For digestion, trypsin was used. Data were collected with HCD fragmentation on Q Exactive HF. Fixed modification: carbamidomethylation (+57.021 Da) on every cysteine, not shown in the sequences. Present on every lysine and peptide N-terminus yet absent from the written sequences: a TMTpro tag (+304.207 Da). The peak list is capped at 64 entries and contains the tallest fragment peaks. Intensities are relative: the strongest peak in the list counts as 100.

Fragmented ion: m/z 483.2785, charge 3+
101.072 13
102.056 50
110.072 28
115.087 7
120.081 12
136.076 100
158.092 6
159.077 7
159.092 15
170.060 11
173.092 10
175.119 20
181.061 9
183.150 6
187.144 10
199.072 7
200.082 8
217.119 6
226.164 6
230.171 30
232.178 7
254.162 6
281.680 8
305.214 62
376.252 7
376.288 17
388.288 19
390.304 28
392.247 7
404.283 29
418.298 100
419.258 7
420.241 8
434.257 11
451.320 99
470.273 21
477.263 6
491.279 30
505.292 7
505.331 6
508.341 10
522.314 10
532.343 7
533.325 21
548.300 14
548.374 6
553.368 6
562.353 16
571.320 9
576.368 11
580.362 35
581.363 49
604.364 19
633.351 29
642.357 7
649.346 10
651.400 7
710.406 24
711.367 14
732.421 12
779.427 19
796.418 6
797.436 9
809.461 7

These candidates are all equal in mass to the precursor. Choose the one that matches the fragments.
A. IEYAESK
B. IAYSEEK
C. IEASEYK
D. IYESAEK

The answer is IYESAEK, option D. Matched b and y ions per candidate: 4 for A, 4 for B, 3 for C and 8 for D.

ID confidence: fairly confident
Assignments: 136.076 [immonium Y], 418.298 [b1], 451.320 [y1], 305.214 [cleaved tag], 102.056 [immonium E], 581.363 [b2], 580.362 [y2], 390.304 [a1], 710.406 [b3], 779.427 [b4-H2O], 562.353 [y2-H2O], 797.436 [b4], 281.680 [y2-H2O^2+], 159.077 [int SA], 651.400 [y3], 226.164 [y1^2+], 553.368 [a2]